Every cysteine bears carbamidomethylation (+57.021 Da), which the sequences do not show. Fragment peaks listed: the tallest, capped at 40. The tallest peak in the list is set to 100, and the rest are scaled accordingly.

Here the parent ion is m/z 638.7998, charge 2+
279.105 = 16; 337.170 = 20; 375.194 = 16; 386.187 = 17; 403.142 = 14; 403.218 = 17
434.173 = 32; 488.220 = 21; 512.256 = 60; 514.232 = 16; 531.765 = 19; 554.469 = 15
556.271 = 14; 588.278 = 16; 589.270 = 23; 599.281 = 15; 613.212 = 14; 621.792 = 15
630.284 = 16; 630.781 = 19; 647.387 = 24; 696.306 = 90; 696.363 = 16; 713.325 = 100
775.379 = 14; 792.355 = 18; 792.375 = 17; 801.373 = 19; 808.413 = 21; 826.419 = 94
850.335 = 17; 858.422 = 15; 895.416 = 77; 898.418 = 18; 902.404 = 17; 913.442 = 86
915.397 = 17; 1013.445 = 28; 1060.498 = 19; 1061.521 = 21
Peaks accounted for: 375.19 [y3 +NNK]; 512.26 [y4 +H]; 599.28 [y5 +S]; 713.33 [y6 +N]; 826.42 [y7 +L]; 913.44 [y8 +S]; 1060.50 [y9 +F]; 588.28 [y10(2+) +D]; 902.40 [b8]; 696.31 [y6-NH3]; 808.41 [y7-H2O]; 895.42 [y8-H2O]; 630.28 [parent-NH3(2+)]; 630.78 [parent-NH3(2+) isotope]
Interpretation: TDFSLNSHNNK
Probability: 99%
Modified residues: none
Calculated mass: 1275.5844 Da
Explained intensity: 57%
Cleavages seen: 8 of 10
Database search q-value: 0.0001

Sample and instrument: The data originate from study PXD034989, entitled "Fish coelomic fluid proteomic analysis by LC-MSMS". The digest was prepared with trypsin. Measurements were performed with timsTOF Pro as the instrument.